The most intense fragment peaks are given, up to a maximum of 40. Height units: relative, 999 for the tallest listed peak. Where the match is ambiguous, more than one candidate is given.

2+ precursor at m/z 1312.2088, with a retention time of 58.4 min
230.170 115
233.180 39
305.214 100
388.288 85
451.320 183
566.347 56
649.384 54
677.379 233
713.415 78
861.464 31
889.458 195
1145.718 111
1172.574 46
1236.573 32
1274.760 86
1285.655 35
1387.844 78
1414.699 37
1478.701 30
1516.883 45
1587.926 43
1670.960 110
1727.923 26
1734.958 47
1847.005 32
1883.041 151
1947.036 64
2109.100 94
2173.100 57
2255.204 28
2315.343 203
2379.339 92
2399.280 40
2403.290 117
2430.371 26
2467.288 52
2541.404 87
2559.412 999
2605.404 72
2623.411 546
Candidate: [+42.0106]-SDK[+304.2071]PDM[+15.9949]AEIEK[+304.2071]FDK[+304.2071] (0.99)
Modified residues: acetylation on the N-terminus, a TMTpro tag on K3, oxidation on M6, a TMTpro tag on K11 and a TMTpro tag on K14; Calculated monoisotopic mass: 2622.4033 Da; Mass error: -0.1 ppm; Explained intensity: 64%; Bonds covered: 11 of 13; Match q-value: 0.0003; Protein: Thymosin beta-4 (Tmsb4x, P62329); Species: Rattus norvegicus; Order not shown by the fragments: S1-D2, P4-D5
Ion assignments:
- 2623.411: parent
- 677.379: b3
- 2315.343: y12-CH4SO
- 889.458: b5
- 451.320: y1
- 1883.041: y11-CH4SO
- 1145.718: y4
- 1670.960: y9-CH4SO
- 305.214: intact tag
- 2109.100: b13-CH4SO
- 2379.339: y12
- 1274.760: y5
- 1387.844: y6
- 713.415: y3
- 1947.036: y11
- 2173.100: b13
- 566.347: y2
- 649.384: a3
- 1734.958: y9
- 1172.574: b8-CH4SO
- 1516.883: y7
- 1587.926: y8
- 1414.699: b10-CH4SO
- 1285.655: b9-CH4SO
- 1236.573: b8
- 1847.005: b11-CH4SO
- 861.464: a5
- 1478.701: b10
- 2430.371: y13-CH4SO

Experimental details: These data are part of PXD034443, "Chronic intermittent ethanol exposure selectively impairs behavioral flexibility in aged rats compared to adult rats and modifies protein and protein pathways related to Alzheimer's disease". The specimen is from Rattus norvegicus. Sample details: material: hippocampus; time: young adult (8 weeks old at start); tmt mix: ethanol gavage and water gavage rats; fraction: 18. The proteins underwent trypsin digestion. MS instrument: Q Exactive HF.